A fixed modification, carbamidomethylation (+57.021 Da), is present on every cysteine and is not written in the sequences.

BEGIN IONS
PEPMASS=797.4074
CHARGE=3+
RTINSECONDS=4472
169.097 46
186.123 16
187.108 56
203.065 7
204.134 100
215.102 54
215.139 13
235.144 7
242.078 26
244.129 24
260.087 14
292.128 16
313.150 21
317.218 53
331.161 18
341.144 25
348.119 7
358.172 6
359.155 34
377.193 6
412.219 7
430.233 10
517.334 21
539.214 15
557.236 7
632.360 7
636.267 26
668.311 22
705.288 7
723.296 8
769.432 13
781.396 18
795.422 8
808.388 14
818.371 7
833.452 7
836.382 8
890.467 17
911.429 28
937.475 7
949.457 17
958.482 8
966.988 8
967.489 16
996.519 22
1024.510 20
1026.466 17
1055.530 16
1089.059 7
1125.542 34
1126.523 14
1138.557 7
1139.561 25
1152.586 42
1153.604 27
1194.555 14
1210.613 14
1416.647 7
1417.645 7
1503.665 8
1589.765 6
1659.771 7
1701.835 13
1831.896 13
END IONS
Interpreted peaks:
204.13  y2
187.11  a2
215.10  b2
317.22  y3
1152.59  y10
359.16  b4
1125.54  b10
636.27  internal-PPYYD
242.08  internal-DSG-H2O
341.14  b4-H2O
244.13  internal-SGV
517.33  y5
331.16  a4
1055.53  y9
967.49  y16++ isotope
186.12  y2-H2O
539.21  internal-PYYD
260.09  internal-DSG
795.42  y7
958.48  y8
966.99  y16++
723.30  internal-PPYYDS
632.36  y6
377.19  internal-GYR
ID: VDSGVYQGYRIPPYYDSLIGK
Conf.: 0.99
Modified residues: none | Precursor mass error: +2.1 ppm | Bond coverage: 12 of 20 | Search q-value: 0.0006 | From protein: Biotin carboxylase (HYPDE_27668, N0B2L1) | Measured neutral mass: 2389.200 Da

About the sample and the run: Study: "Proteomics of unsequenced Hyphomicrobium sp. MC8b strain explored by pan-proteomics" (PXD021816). Source species: Hyphomicrobium sp. MC8b. Proteolytic enzyme: trypsin. The data come from Q Exactive HF.